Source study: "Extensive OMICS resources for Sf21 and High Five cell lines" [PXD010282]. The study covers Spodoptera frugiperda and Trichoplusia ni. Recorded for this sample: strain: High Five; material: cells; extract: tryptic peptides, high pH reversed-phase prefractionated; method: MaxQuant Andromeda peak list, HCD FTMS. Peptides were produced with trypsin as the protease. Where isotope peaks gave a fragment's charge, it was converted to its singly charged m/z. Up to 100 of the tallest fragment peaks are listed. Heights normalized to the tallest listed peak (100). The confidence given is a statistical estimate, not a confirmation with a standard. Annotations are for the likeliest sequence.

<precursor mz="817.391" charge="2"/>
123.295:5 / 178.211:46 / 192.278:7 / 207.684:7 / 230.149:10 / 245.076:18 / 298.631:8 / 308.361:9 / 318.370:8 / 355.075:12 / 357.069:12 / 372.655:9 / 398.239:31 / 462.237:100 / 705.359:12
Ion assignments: {"y2-CH4SO": 230.149, "b2": 245.076, "y4-CH4SO": 398.239, "y4": 462.237, "y7": 705.359}
Possible peptides:
#1 EDIESNQLGSVPAM[+15.9949]K	0.60
Measured neutral mass: 1632.767 Da